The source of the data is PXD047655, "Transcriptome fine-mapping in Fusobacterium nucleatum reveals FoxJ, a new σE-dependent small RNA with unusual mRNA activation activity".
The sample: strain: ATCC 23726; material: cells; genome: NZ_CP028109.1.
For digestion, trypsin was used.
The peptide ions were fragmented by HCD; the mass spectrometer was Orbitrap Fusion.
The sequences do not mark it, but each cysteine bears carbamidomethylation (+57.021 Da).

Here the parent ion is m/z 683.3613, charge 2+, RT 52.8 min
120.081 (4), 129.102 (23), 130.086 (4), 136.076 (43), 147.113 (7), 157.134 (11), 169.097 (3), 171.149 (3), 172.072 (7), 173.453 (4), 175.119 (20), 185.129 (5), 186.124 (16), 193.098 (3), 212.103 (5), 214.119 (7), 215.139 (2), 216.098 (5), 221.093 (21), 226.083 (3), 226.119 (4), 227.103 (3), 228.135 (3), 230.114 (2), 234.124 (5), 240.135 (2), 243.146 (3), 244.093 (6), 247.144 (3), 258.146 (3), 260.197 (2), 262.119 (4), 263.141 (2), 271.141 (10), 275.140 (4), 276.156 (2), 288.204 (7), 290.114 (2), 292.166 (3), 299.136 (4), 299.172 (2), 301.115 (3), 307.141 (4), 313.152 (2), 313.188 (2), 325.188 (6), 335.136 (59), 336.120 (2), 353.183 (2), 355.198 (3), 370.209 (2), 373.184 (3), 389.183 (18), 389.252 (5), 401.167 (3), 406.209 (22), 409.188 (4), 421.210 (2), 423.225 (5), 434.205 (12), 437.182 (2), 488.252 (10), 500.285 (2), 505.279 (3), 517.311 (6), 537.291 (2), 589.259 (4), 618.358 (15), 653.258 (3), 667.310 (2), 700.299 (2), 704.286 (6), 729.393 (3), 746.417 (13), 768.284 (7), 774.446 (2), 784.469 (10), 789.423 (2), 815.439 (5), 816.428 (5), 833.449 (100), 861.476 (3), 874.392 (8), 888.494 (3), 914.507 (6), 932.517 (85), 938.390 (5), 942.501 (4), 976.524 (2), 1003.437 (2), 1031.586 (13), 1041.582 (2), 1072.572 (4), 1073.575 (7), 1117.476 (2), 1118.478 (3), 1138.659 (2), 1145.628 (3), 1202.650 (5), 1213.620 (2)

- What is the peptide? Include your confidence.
  YGNVVSQTQTIR (very high)

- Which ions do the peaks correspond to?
  y1 +R at 175.119, y2 +I at 288.204, y3 +T at 389.252, y4 +Q at 517.311, y5 +T at 618.358, y6 +Q at 746.417, y7 +S at 833.449, y8 +V at 932.517, y9 +V at 1031.586, y10 +N at 1145.628, y11 +G at 1202.650, b2 +YG at 221.093, b3 +N at 335.136, b4 +V at 434.205, y4-NH3 at 500.285, y6-NH3 at 729.393, y7-H2O at 815.439, y7-NH3 at 816.428, y8-H2O at 914.507, a2 at 193.098, a3 at 307.141, a4 at 406.209, internal-GN at 172.072, internal-NV-CO at 186.124, internal-QT-H2O at 212.103, internal-NV at 214.119, internal-TI at 215.139, internal-SQ at 216.098, internal-QT at 230.114, internal-GNV at 271.141, internal-NVV at 313.188, internal-GNVV at 370.209, Y immonium at 136.076